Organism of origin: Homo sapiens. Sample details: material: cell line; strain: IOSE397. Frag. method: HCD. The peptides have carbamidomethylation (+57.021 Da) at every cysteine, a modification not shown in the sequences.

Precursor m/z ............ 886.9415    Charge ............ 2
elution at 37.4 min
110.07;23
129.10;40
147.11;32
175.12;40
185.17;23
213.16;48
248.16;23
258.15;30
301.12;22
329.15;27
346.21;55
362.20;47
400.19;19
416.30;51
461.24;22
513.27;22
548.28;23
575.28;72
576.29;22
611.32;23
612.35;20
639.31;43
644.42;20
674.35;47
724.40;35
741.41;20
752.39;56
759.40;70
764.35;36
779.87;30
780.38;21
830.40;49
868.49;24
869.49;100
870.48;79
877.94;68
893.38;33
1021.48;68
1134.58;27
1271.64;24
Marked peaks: 147.11 = y1 +K, 248.16 = y2 +T, 362.20 = y3 +N, 548.28 = y5 +AD, 764.35 = y7 +SE, 893.38 = y8 +E, 1021.48 = y9 +K, 1134.58 = y10 +L, 1271.64 = y11 +H, 779.87 = y14 2+ +GTE, 830.40 = y15 2+ +T, 639.31 = b6, 752.39 = b7 +L, 129.10 = y1-H2O, 724.40 = a7, 877.94 = prec-H2O 2+, 301.12 = int(ADN), 110.07 = imm. H
What it could be:
- ITGTEHLKESEADNTK (99%)
Modifications: none | Theoretical neutral mass: 1771.8588 Da | Error: +5.4 ppm | Share of listed intensity explained: 44% | Cleavages seen: 11 of 15 | Protein: PDZ and LIM domain protein 5 (PDLIM5, Q96HC4) | Location: 289-304 | Residues the ladder does not order: G3-E5, S10-E11, A12-D13